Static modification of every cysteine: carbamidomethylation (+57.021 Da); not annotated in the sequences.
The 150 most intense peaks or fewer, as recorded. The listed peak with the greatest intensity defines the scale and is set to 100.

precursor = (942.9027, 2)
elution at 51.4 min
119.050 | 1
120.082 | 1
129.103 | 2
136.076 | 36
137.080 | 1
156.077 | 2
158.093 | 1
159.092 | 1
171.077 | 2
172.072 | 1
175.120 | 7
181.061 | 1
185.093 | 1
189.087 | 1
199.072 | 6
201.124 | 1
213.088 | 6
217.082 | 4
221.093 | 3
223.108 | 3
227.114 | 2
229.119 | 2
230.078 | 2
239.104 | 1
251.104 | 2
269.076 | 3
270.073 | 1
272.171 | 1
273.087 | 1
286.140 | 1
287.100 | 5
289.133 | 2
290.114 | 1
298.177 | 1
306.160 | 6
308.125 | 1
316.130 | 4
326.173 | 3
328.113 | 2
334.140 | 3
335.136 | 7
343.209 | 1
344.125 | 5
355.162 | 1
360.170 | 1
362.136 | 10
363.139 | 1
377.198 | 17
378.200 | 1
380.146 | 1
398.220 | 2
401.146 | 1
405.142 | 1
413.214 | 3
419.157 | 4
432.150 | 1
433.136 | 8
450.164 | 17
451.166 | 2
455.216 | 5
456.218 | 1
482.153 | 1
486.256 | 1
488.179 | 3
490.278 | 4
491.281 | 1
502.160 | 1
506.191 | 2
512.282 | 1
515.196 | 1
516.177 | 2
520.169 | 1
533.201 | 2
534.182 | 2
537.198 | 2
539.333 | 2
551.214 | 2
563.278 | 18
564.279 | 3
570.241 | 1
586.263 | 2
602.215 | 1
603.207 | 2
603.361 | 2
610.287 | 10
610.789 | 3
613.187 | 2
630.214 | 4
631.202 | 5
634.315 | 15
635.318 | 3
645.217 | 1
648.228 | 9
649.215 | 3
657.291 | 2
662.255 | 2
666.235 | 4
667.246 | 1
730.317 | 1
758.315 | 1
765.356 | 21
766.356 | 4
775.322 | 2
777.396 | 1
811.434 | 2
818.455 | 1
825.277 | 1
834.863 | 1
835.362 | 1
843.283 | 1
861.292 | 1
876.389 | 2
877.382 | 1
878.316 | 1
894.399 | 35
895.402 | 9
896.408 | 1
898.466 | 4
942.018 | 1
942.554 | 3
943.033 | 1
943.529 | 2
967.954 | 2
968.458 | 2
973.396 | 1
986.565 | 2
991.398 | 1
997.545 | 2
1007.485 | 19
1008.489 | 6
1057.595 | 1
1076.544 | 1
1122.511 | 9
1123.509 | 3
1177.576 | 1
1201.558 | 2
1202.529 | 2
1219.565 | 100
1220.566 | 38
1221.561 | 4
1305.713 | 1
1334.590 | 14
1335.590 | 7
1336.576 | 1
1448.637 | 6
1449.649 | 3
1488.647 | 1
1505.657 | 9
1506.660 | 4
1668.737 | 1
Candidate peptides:
- ESYGNDPDIEMAWAMR | 0.99
Formula: C80H117N21O28S2
Theoretical neutral mass: 1883.7818 Da
Error: +4.8 ppm
Cleavages seen: 14 of 15
Protein's organism: Homo sapiens
Measured neutral mass: 1883.791 Da
Stretches of unproven order: E1-S2
Fragment ions:
| m/z | ion |
|---|---|
| 175.120 | y_1 |
| 306.160 | y_2 |
| 377.198 | y_3 |
| 563.278 | y_4 |
| 634.315 | y_5 |
| 765.356 | y_6 |
| 894.399 | y_7 |
| 1007.485 | y_8 |
| 1122.511 | y_9 |
| 1219.565 | y_10 |
| 610.287 | y_10 2+ |
| 1334.590 | y_11 |
| 1448.637 | y_12 |
| 1505.657 | y_13 |
| 834.863 | y_14 2+ |
| 217.082 | b_2 |
| 380.146 | b_3 |
| 551.214 | b_5 |
| 666.235 | b_6 |
| 878.316 | b_8 |
| 991.398 | b_9 |
| 158.093 | y_1-NH3 |
| 289.133 | y_2-NH3 |
| 360.170 | y_3-NH3 |
| 876.389 | y_7-H2O |
| 1201.558 | y_10-H2O |
| 1202.529 | y_10-NH3 |
| 199.072 | b_2-H2O |
| 362.136 | b_3-H2O |
| 419.157 | b_4-H2O |
| 533.201 | b_5-H2O |
| 534.182 | b_5-NH3 |
| 648.228 | b_6-H2O |
| 649.215 | b_6-NH3 |
| 861.292 | b_8-NH3 |
| 973.396 | b_9-H2O |
| 189.087 | a_2 |
| 172.072 | internal GN |
| 185.093 | internal DP-CO |
| 201.124 | internal DI-CO |
| 213.088 | internal DP |
| 221.093 | internal YG |
| 223.108 | internal SY-CO |
| 229.119 | internal DI |
| 230.078 | internal ND |
| 251.104 | internal SY |
| 287.100 | internal GND |
| 290.114 | internal SYG-H2O |
| 308.125 | internal SYG |
| 326.173 | internal PDI |
| 328.113 | internal DPD |
| 335.136 | internal YGN |
| 450.164 | internal YGND |
| 455.216 | internal PDIE |
| 657.291 | internal PDIEMA |
| 136.076 | imm Y |
| 159.092 | imm W |
| 137.080 | imm Y iso1 |
| 363.139 | b_3-H2O iso1 |
| 378.200 | y_3 iso1 |
| 451.166 | internal YGND iso1 |
| 456.218 | internal PDIE iso1 |
| 564.279 | y_4 iso1 |
| 610.789 | y_10 2+ iso1 |
| 635.318 | y_5 iso1 |
| 766.356 | y_6 iso1 |
| 835.362 | y_14 2+ iso1 |
| 895.402 | y_7 iso1 |
| 896.408 | y_7 iso2 |
| 1008.489 | y_8 iso1 |
| 1123.509 | y_9 iso1 |
| 1220.566 | y_10 iso1 |
| 1221.561 | y_10 iso2 |
| 1335.590 | y_11 iso1 |
| 1449.649 | y_12 iso1 |
| 1506.660 | y_13 iso1 |

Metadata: The sample was obtained from Homo sapiens. Fragmentation method: HCD.